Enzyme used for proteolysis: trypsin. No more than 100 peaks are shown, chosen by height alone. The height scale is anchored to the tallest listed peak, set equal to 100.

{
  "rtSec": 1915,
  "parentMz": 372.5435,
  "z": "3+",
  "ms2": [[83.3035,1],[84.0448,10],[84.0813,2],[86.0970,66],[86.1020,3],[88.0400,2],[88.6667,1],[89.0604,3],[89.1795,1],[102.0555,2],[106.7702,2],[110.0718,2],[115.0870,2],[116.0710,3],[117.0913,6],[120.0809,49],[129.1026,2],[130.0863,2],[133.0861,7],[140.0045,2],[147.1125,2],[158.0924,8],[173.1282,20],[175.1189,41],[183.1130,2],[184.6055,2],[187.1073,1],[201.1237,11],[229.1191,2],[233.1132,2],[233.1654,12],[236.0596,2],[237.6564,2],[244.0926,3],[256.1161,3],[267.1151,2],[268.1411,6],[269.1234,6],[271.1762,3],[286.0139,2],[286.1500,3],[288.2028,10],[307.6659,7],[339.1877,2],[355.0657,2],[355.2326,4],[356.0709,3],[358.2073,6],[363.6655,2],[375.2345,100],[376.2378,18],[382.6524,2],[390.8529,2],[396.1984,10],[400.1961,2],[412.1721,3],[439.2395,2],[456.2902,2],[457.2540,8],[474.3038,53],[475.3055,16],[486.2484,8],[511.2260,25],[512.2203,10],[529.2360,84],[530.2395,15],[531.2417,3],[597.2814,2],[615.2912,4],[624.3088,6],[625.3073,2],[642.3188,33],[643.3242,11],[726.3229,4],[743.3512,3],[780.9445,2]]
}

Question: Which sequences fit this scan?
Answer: ERQDLVSLR [0.99]

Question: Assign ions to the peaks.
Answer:
- y3, 375.2345
- b4, 529.2360
- imm. L/I, 86.0970
- y4, 474.3038
- y1, 175.1189
- b5, 642.3188
- b4-H2O, 511.2260
- internal SL-CO, 173.1282
- y3 isotope, 376.2378
- y4 isotope, 475.3055
- b4 isotope, 530.2395
- b5 isotope, 643.3242
- internal SL, 201.1237
- imm. E-H2O, 84.0448
- b3-H2O, 396.1984
- y2, 288.2028
- y1-NH3, 158.0924
- b5-H2O, 624.3088
- y3-NH3, 358.2073
- b2-NH3, 269.1234
- b2-H2O, 268.1411
- b2, 286.1500
- b4-H2O++, 256.1161
- internal QD, 244.0926
- y2-NH3, 271.1762
- b4 2nd isotope, 531.2417
- y4-H2O, 456.2902
- y4++, 237.6564
- internal DL, 229.1191
- b5-H2O isotope, 625.3073
- a1, 102.0555
- internal RQD, 400.1961
- imm. D, 88.0400
- internal SL-H2O, 183.1130
- internal VS, 187.1073

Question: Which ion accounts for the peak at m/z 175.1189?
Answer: The peak at m/z 175.1189 belongs to y1, i.e. the last residue (R), charge 1+.

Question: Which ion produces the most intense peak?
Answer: m/z 375.2345 is labelled y3, which refers to the last 3 residues (SLR), charge 1+.

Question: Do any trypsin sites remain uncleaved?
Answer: The number of missed sites is 1: after R2.